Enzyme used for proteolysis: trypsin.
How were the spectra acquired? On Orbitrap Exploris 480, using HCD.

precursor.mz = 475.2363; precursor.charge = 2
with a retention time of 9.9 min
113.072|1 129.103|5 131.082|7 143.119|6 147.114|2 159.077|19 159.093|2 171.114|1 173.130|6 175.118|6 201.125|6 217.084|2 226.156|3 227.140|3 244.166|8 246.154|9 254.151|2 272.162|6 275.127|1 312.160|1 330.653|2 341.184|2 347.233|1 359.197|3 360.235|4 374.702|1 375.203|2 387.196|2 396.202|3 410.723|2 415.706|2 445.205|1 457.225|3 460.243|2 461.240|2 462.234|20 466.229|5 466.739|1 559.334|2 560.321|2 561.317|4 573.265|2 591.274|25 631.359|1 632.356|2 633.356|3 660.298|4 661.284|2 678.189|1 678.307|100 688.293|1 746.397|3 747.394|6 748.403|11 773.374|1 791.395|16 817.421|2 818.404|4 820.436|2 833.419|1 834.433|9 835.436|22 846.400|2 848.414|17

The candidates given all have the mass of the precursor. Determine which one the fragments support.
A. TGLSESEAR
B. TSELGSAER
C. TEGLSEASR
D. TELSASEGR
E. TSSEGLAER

A, that is, TGLSESEAR.

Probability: 99%
Fragment assignments: y1 (175.118); y2 (246.154); y3 (375.203); y4 (462.234); y5 (591.274); y6 (678.307); y7 (791.395); y7++ (396.202); y8 (848.414); b2 (159.077); b3 (272.162); b4 (359.197); y4-NH3 (445.205); y5-H2O (573.265); y6-H2O (660.298); y6-NH3 (661.284); y6-H2O++ (330.653); y7-H2O (773.374); y7-H2O++ (387.196); y8-H2O++ (415.706); b3-H2O (254.151); b4-H2O (341.184); a2 (131.082); a3 (244.166); parent-H2O++ (466.229); internal GL-CO (143.119); internal GL (171.114); internal LS-CO (173.130); internal LS (201.125); internal SE (217.084)